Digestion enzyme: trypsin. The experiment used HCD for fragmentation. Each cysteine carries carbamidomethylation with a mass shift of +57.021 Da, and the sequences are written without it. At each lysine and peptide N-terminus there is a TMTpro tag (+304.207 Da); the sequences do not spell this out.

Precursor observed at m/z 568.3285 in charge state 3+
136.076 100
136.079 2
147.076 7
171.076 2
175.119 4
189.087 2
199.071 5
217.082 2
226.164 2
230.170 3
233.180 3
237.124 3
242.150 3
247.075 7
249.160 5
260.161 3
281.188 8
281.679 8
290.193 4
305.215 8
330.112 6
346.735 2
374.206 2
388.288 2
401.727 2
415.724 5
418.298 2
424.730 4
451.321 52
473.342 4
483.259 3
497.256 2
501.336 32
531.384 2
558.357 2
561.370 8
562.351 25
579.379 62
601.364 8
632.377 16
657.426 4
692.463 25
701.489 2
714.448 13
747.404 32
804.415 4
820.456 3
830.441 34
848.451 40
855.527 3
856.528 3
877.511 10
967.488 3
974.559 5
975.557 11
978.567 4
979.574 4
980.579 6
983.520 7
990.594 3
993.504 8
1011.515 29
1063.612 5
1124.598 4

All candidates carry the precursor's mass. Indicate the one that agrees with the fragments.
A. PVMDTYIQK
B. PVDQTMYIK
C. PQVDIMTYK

Choice A (PVMDTYIQK). Looking at matched b and y ions, we get 13 for A, 3 for B and 2 for C.

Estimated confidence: 0.99
Marked peaks:
| m/z | ion |
|---|---|
| 451.321 | y_1 +K |
| 226.164 | y_1²⁺ |
| 579.379 | y_2 +Q |
| 290.193 | y_2²⁺ |
| 692.463 | y_3 +I |
| 346.735 | y_3²⁺ |
| 855.527 | y_4 +Y |
| 501.336 | b_2 +PV |
| 632.377 | b_3 +M |
| 747.404 | b_4 +D |
| 848.451 | b_5 +T |
| 1011.515 | b_6 +Y |
| 1124.598 | b_7 +I |
| 561.370 | y_2-H2O |
| 562.351 | y_2-NH3 |
| 281.679 | y_2-NH3²⁺ |
| 830.441 | b_5-H2O |
| 993.504 | b_6-H2O |
| 473.342 | a_2 |
| 820.456 | a_5 |
| 983.520 | a_6 |
| 189.087 | internal DT-CO |
| 199.071 | internal DT-H2O |
| 217.082 | internal DT |
| 242.150 | internal IQ |
| 247.075 | internal MD |
| 136.076 | imm. Y |
| 305.215 | intact tag |
| 856.528 | y_4 M+1 |